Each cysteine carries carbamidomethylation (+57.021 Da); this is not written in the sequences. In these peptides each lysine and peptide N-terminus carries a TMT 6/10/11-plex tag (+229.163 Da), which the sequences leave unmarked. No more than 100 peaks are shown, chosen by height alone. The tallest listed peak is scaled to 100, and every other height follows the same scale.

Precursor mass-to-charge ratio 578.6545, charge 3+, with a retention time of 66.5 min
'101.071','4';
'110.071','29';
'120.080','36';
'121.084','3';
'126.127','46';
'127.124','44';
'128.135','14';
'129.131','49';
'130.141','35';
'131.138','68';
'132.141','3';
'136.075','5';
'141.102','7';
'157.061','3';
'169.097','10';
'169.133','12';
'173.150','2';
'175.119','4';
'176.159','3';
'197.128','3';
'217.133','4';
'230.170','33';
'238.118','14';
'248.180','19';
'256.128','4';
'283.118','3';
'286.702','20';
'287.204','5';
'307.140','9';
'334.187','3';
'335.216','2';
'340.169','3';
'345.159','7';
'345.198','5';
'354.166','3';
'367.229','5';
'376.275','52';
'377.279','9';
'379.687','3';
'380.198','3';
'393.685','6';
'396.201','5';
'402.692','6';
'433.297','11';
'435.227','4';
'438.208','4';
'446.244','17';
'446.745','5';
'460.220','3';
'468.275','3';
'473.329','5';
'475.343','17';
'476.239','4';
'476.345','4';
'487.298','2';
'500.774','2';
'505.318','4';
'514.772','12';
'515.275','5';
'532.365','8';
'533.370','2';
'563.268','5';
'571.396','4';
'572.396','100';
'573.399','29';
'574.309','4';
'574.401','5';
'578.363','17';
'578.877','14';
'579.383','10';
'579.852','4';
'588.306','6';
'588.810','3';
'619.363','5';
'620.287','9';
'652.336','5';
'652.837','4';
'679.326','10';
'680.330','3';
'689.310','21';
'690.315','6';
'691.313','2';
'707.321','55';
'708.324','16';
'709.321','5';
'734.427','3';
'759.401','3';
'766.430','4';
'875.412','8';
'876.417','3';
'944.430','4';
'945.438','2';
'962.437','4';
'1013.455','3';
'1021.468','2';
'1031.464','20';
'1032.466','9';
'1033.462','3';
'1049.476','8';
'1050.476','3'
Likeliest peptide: DMSGSPASSIPVK
Chance of being right: 0.99
PTMs: only the fixed ones | Formula: C69[13C]8H130N16[15N]2O24S | Theoretical neutral mass: 1732.9435 Da | Precursor mass error: -1.1 ppm | Explained intensity: 70% | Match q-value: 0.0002 | Order not fixed by the main ion series: P6-A7
Annotated peaks: reporter ion at 126.127 | reporter ion at 127.124 | reporter ion at 128.135 | reporter ion at 129.131 | reporter ion at 130.141 | reporter ion at 131.138 | reporter ion iso1 at 132.141 | internal PA-CO at 141.102 | internal PA at 169.097 | internal PV-CO at 169.133 | internal PV at 197.128 | whole tag at 230.170 | internal SPA-H2O at 238.118 | internal SPA at 256.128 | y3²⁺ at 286.702 | y3²⁺ iso1 at 287.204 | b1 at 345.198 | y1 at 376.275 | y1 iso1 at 377.279 | y2 at 475.343 | b2 at 476.239 | y2 iso1 at 476.345 | y8-H2O²⁺ at 505.318 | b3 at 563.268 | y3 at 572.396 | y3 iso1 at 573.399 | y3 iso2 at 574.401 | b4 at 620.287 | a5 at 679.326 | a5 iso1 at 680.330 | b5-H2O at 689.310 | b5-H2O iso1 at 690.315 | b5-H2O iso2 at 691.313 | b5 at 707.321 | b5 iso1 at 708.324 | b5 iso2 at 709.321 | b7 at 875.412 | b7 iso1 at 876.417 | b8-H2O at 944.430 | b8-H2O iso1 at 945.438 | b8 at 962.437 | b9-H2O at 1031.464 | b9-H2O iso1 at 1032.466 | b9-H2O iso2 at 1033.462 | b9 at 1049.476 | b9 iso1 at 1050.476

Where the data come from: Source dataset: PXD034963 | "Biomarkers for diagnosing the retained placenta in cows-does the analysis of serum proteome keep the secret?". Sample from Bos taurus. The sample: material: serum; time: 12-24 h after calving; mixed groups: retained placenta and physiologic puerperium samples plus pooled internal standard. Peptides were produced with trypsin as the protease. Mass spectrometer: Q Exactive.